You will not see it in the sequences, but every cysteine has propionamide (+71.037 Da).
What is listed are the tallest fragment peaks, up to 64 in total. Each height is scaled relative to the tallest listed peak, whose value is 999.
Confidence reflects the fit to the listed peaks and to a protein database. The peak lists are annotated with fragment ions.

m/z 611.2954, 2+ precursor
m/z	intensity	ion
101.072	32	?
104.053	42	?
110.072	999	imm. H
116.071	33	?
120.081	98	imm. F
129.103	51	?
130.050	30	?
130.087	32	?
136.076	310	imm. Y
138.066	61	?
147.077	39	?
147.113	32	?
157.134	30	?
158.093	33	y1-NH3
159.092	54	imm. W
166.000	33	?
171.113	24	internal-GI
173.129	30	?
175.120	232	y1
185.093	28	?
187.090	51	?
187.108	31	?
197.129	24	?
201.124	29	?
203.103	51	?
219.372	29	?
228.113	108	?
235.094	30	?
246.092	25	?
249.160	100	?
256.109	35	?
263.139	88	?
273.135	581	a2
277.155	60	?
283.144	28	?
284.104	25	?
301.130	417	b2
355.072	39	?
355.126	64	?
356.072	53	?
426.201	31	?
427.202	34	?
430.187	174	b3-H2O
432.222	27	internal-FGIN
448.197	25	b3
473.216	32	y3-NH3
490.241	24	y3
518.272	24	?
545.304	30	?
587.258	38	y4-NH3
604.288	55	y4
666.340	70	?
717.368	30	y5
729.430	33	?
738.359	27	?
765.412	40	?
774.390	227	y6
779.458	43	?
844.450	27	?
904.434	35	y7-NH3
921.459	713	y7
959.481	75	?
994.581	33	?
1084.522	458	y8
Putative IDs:
1. HYFGINWER: confident
Molecular formula: C58H76N16O14 | Error: +2.9 ppm | Observed mass: 1220.576 Da

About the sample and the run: The proteins had been digested by trypsin. Acquisition was done on Q Exactive.